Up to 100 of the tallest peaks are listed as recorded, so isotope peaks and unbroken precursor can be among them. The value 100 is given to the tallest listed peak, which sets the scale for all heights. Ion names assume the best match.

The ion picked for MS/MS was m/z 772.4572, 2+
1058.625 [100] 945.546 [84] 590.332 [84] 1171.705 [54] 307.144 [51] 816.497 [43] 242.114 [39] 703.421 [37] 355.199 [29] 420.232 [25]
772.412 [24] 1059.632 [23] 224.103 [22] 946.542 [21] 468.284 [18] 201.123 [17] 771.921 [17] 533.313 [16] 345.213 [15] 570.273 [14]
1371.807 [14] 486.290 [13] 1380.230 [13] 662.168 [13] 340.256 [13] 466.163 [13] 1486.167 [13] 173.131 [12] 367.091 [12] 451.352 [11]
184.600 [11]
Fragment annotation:
| m/z | ion |
|---|---|
| 307.144 | y2 |
| 420.232 | y3 |
| 533.313 | y4 |
| 590.332 | y5 |
| 703.421 | y6 |
| 816.497 | y7 |
| 945.546 | y8 |
| 1058.625 | y9 |
| 1171.705 | y10 |
| 1371.807 | y12 |
| 486.290 | b5 |
| 242.114 | b3-H2O |
| 355.199 | b4-H2O |
| 468.284 | b5-H2O |
| 201.123 | internal SL |
| 946.542 | y8 isotope |
| 1059.632 | y9 isotope |
Top hit: ATSLLLEILGLLC[Carbamidomethyl]K (almost certain, 99%)
Mods: carbamidomethylation on C13
Elemental formula: C70H126N16O20S
Monoisotopic mass: 1542.9055 Da
Backbone bonds with an ion: 10 of 13
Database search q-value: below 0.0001
Measured neutral mass: 1542.900 Da

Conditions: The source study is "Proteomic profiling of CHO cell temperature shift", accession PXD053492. The sample is from Cricetulus griseus. Experimental condition: strain: CHO-K1 (monoclonal antibody producing); material: cells; medium: SFM-II; treatment: 37 °C (no shift). Cleavage enzyme: trypsin. The mass spectrometer used was Orbitrap Eclipse, with HCD as the fragmentation method.